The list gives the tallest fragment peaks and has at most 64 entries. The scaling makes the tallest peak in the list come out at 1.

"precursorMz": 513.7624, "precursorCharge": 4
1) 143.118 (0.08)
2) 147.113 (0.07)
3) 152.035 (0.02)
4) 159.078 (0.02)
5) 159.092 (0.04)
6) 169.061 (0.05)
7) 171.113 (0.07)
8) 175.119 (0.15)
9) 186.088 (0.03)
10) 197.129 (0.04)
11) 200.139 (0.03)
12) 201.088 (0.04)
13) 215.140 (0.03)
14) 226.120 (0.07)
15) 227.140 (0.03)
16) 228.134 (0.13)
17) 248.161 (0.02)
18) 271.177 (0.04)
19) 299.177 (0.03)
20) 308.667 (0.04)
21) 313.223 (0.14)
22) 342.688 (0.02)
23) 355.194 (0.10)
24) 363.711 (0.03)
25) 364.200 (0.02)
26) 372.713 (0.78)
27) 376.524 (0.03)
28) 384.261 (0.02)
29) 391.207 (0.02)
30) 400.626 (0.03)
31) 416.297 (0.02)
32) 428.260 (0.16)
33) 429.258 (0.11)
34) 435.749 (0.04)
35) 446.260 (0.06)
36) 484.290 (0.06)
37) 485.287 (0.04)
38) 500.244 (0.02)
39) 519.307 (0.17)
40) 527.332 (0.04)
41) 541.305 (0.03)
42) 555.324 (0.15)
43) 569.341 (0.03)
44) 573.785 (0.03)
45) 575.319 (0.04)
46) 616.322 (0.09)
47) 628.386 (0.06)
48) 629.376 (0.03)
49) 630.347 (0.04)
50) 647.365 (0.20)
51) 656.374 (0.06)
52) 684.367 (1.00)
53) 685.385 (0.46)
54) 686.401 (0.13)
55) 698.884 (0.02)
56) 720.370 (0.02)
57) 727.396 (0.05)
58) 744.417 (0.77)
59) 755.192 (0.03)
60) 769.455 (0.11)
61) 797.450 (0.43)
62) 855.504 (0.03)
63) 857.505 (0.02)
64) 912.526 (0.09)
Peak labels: 147.11 = y1+ +K, 248.16 = y2+ +T, 446.26 = y4+ +PT, 744.42 = y7+ +QAV, 372.71 = y7++, 541.31 = y10++ +THV, 698.88 = y13++ +ISD, 186.09 = b2+ +GQ, 727.40 = y7-NH3+, 363.71 = y7-H2O++, 364.20 = y7-NH3++, 169.06 = b2-NH3+, 159.09 = imm(W)
First choice: GQWFHISDTHVQAVPTTK - 0.90
PTMs: none; Chemical formula: C93H138N26O27; Calculated monoisotopic mass: 2051.0225 Da; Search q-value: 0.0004; Protein match: Ubiquitin carboxyl-terminal hydrolase 16 (USP16, Q9Y5T5); Species: Homo sapiens; Neutral mass: 2051.020 Da

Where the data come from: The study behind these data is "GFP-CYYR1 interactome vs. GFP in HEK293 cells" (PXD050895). The biological source of the sample is Homo sapiens. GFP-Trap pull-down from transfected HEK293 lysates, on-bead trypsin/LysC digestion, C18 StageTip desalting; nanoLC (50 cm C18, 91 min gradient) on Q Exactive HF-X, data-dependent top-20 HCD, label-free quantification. Experimental condition: strain: HEK293; material: cell lysate; extract: GFP-Trap affinity pull-down. Cleaved with trypsin. Instrument and fragmentation method: Q Exactive HF-X, HCD.